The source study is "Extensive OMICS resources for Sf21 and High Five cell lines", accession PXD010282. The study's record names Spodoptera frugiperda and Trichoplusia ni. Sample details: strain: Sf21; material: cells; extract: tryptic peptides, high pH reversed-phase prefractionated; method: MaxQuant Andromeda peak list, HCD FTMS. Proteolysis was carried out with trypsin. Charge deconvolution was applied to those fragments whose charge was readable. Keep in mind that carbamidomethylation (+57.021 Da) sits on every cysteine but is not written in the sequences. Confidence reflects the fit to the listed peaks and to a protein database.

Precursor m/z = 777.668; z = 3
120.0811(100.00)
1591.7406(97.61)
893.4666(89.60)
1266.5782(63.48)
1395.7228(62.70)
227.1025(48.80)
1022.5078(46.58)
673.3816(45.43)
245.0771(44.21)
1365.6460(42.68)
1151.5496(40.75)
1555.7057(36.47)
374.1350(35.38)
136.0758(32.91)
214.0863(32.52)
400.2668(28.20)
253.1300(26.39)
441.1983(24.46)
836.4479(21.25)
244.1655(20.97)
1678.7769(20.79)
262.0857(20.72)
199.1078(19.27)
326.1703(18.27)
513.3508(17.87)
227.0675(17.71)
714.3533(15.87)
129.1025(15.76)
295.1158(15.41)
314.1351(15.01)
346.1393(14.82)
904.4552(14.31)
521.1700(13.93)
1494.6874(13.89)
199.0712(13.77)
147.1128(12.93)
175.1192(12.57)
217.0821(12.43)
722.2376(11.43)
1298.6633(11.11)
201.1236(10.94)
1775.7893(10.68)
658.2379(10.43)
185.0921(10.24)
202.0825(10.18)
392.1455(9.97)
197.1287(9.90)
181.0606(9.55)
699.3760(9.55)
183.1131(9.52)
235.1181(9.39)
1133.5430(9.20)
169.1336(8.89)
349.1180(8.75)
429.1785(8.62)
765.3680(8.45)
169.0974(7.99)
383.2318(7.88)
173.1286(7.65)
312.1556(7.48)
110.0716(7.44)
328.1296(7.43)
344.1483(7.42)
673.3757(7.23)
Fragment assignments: 147.1128 y(1) +K; 244.1655 y(2) +P; 400.2668 y(3) +R; 513.3508 y(4) +I; 673.3816 y(5) +C; 836.4479 y(6) +Y; 893.4666 y(7) +G; 1022.5078 y(8) +E; 1151.5496 y(9) +E; 1266.5782 y(10) +D; 1365.6460 y(11) +V; 1494.6874 y(12) +E; 1591.7406 y(13) +P; 1678.7769 y(14) +S; 245.0771 b(2) +ED; 392.1455 b(3) +F; 129.1025 y(1)-18; 1133.5430 y(9)-18; 1775.7893 y(15)-17; 227.0675 b(2)-18; 374.1350 b(3)-18; 521.1700 b(4)-18; 217.0821 a(2); 185.0921 internal-SP; 199.1078 internal-PE-28; 202.0825 internal-NS; 227.1025 internal-PE; 262.0857 internal-M[Oxidation]N; 314.1351 internal-SPE; 326.1703 internal-PEV; 344.1483 internal-EVD; 349.1180 internal-M[Oxidation]NS; 441.1983 internal-PEVD; 120.0811 immonium F; 136.0758 immonium Y
Interpretation: EDFM[Oxidation]NSPEVDEEGYCIRPK 99%
Modifications: oxidation on M4 | Share of listed intensity explained: 72% | Precursor neutral mass: 2329.982 Da | Residues the ladder does not order: E1-D2, M4-N5